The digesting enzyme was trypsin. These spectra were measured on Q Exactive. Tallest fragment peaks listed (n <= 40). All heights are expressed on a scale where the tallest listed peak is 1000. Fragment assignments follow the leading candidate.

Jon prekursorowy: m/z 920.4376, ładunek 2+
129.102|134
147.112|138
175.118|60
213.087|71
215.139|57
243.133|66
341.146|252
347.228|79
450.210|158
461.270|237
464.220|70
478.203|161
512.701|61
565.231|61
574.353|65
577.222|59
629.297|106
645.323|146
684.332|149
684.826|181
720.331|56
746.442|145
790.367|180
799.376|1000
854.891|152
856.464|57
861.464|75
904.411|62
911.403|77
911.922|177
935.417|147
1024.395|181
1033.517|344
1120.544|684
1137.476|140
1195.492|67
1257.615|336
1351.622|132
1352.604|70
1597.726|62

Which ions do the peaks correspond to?
147.112 y1; 347.228 y3; 461.270 y4; 574.353 y5; 746.442 y7; 861.464 y8; 1033.517 y10; 1120.544 y11; 1257.615 y12; 629.297 y12++; 1597.726 y15; 799.376 y15++; 243.133 b2; 720.331 b6; 1195.492 b11; 129.102 y1-H2O; 684.332 y13-H2O++; 684.826 y13-NH3++; 790.367 y15-H2O++; 854.891 y16-H2O++; 215.139 a2; 911.922 prec-NH3++; 213.087 int PD; 341.146 int PDQ; 478.203 int PDQH; 565.231 int PDQHS

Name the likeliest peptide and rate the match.
IEPDQHSGDDTALNSIK [99%]

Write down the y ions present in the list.
y1, y3, y4, y5, y7, y8, y10, y11, y12 and y15.